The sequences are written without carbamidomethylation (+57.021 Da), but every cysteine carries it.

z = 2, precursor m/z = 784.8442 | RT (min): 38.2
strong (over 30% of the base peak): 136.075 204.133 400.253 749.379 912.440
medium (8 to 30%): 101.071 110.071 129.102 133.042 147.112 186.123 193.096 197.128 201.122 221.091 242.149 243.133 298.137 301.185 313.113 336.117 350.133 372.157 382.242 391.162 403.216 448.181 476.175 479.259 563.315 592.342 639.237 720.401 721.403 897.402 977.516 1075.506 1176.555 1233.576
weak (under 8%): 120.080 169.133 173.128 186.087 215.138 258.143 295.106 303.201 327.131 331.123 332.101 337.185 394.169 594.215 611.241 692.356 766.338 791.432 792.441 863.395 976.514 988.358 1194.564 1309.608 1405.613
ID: YGDGTYYGEYPVGK [high, 99%]
Modifications: none; Chemical formula: C73H97N15O24; Monoisotopic mass: 1567.6831 Da; Matched intensity: 60%; Bonds covered: 13 of 13; Precursor neutral mass: 1567.674 Da; Order not shown by the fragments: none
Fragment matches:
129.102	y1-H2O+
136.075	Imm-Y
147.112	y1+
169.133	PV-CO internal
186.123	y2-H2O+
193.096	a2+
197.128	PV internal
204.133	y2+
221.091	b2+
303.201	y3+
327.131	YY internal
331.123	GDGT internal
336.117	b3+
350.133	YGE internal
382.242	y4-H2O+
400.253	y4+
476.175	b5-H2O+
563.315	y5+
639.237	b6-H2O+
692.356	y6+
749.379	y7+
912.440	y8+
988.358	b9-H2O+
1075.506	y9+
1176.555	y10+
1233.576	y11+
1405.613	y13+

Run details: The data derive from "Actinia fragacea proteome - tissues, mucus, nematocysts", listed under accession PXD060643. Organism(s): Actinia fragacea. Recorded for this sample: extract: SDT buffer protein extract, trypsin digest. Digestion of the proteins employed trypsin. The instrument was Q Exactive HF, and the fragmentation method was HCD.